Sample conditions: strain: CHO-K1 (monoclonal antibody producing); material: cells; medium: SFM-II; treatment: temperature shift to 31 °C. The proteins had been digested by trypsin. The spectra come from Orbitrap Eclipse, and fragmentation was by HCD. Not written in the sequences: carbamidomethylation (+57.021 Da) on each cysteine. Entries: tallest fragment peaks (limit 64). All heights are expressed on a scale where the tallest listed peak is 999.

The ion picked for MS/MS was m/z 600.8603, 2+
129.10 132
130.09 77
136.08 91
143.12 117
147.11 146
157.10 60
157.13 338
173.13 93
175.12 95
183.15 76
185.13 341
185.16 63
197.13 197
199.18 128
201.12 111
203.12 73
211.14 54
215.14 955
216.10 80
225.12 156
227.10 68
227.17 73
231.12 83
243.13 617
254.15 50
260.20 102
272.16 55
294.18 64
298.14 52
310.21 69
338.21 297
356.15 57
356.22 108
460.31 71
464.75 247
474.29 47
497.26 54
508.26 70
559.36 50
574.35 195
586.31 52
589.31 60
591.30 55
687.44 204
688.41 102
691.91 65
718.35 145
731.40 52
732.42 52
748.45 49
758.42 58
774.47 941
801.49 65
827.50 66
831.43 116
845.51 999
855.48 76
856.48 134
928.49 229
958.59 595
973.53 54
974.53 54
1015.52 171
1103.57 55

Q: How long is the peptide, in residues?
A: It contains 11 residues.

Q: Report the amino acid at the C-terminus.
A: K, that is, lysine.

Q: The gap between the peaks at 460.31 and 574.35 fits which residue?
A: The observed gap, 114.04, agrees with the residue mass of asparagine (N), 114.04.

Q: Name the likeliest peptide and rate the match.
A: ELLASINSLLK (0.99)

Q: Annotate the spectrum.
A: y1 147.11, y2 260.20, y4 460.31, y5 574.35, y6 687.44, y7 774.47, y8 845.51, y9 958.59, b2 243.13, b3 356.22, y1-H2O 129.10, y1-NH3 130.09, y8-H2O 827.50, b2-H2O 225.12, b3-H2O 338.21, a2 215.14, internal SI-CO 173.13, internal LL-CO 199.18, internal SI 201.12, internal LL 227.17
Probably co-isolated: ALSPLEDWLR (2+), giving y1 175.12, b2 185.13, b3 272.16, y4 589.31, y5 718.35, y6 831.43, y7 928.49, y8 1015.52